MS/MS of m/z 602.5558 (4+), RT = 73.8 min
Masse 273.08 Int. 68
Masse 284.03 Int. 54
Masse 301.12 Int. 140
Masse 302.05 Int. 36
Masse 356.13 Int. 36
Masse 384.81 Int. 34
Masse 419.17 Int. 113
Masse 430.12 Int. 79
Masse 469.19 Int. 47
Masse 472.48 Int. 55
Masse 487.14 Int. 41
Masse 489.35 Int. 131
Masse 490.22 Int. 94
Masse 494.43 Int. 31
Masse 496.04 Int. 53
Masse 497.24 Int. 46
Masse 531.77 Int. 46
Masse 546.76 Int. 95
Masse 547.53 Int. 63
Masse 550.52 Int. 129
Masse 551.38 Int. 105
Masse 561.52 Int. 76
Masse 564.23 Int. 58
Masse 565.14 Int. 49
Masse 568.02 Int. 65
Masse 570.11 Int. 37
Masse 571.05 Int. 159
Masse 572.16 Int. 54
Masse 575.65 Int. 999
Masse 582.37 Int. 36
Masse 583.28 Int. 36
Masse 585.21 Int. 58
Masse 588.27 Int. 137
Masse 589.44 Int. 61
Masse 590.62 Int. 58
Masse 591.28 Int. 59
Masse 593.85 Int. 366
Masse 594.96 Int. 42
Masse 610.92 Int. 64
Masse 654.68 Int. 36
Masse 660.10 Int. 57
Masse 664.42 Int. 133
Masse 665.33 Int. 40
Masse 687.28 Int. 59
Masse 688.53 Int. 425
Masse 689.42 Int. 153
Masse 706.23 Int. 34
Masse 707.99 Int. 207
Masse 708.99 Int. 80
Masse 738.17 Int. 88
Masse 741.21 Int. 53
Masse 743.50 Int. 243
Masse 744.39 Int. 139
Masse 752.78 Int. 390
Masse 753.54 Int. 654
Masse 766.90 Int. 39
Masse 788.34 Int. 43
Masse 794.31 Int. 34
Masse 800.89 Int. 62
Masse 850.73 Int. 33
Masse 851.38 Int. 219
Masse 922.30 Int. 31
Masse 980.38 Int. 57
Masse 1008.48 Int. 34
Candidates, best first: {"LPMFGC[+57.0215]TDASQVLNELQEVKK": "near certain, 99%"}
Modified residues: carbamidomethylation on C6
Explained intensity: 13%
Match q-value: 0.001
Precursor neutral mass: 2406.194 Da
Residues the ladder does not order: L1-F4, G5-C6, T7-D8, Q11-K21
Fragment ions: 743.50 is y13^2, 851.38 is y15^2, 707.99 is y12^2, 664.42 is y11^2, 489.35 is b4, 706.23 is b6

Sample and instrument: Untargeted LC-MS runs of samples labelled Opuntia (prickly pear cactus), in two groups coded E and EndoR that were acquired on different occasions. The digest was prepared with trypsin. Fragmentation was done with CID. Expect fragment mass errors of up to 0.5 m/z.